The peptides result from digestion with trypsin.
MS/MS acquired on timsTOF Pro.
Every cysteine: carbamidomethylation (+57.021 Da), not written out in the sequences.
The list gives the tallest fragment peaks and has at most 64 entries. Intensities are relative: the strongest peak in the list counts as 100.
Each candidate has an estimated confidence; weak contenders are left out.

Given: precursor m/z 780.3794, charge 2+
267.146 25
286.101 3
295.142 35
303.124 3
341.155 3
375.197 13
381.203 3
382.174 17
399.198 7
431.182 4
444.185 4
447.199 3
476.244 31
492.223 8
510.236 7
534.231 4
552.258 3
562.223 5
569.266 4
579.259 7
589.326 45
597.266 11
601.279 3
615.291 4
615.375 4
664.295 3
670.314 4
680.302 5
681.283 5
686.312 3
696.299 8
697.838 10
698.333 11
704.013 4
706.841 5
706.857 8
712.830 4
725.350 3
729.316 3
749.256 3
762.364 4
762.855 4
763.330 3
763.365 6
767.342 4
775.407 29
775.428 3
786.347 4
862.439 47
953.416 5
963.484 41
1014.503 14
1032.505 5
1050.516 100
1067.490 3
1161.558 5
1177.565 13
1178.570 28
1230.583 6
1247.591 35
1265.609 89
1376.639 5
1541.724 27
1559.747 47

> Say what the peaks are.
| m/z | ion |
|---|---|
| 375.197 | y3 +AER |
| 476.244 | y4 +T |
| 589.326 | y5 +I |
| 775.407 | y6 +W |
| 862.439 | y7 +S |
| 963.484 | y8 +T |
| 1050.516 | y9 +S |
| 1178.570 | y10 +Q |
| 1265.609 | y11 +S |
| 706.841 | y12++ +F |
| 295.142 | b2 +FF |
| 382.174 | b3 +S |
| 510.236 | b4 +Q |
| 597.266 | b5 +S |
| 1032.505 | y9-H2O |
| 1161.558 | y10-NH3 |
| 1247.591 | y11-H2O |
| 697.838 | y12-H2O++ |
| 698.333 | y12-NH3++ |
| 492.223 | b4-H2O |
| 579.259 | b5-H2O |
| 680.302 | b6-H2O |
| 681.283 | b6-NH3 |
| 953.416 | b8-H2O |
| 267.146 | a2 |
| 569.266 | a5 |
| 1559.747 | parent |

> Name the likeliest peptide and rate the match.
FFSQSTSWITAER
Confidence in the match: 99%